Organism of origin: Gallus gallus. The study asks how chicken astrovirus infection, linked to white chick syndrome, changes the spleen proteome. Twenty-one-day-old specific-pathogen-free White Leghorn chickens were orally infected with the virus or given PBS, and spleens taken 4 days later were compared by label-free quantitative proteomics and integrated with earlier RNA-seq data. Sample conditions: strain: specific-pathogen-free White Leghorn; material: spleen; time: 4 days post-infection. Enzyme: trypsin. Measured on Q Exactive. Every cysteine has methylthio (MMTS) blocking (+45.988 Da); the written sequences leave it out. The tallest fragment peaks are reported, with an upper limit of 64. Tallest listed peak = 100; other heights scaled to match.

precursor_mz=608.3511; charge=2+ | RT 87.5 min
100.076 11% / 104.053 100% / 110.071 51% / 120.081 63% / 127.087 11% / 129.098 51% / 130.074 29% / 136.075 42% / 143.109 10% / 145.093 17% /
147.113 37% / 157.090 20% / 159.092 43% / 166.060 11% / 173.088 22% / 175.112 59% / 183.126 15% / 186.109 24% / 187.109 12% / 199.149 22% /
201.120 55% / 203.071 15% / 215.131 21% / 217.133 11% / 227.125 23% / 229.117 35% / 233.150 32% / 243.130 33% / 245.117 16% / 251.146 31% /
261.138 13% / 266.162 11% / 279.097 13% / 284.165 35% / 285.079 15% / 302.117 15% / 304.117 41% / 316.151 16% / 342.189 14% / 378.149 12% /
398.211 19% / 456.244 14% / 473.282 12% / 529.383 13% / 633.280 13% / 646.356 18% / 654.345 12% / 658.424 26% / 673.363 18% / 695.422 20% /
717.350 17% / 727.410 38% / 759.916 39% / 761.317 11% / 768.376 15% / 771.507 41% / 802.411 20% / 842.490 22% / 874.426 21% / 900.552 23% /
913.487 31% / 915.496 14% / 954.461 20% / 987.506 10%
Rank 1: SDLEIELLKR
ID confidence: very likely
Could also be: none close
Modified residues: none
Chemical formula: C53H94N14O18
Calculated monoisotopic mass: 1214.6871 Da
Precursor mass error: +0.5 ppm
Intensity explained: 9%
Backbone bonds with an ion: 5 of 9
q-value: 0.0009
Source protein: Family with sequence similarity 107 member B (FAM107B, A0A8V0XQT8)
Position in protein: 283-292
Protein's organism: Gallus gallus
Precursor neutral mass: 1214.688 Da
Order taken from the database: S1-L3, K9-R10
Peak identities: 771.507 is y(6), 913.487 is b(8), 658.424 is y(5), 900.552 is y(7), 316.151 is b(3), 529.383 is y(4)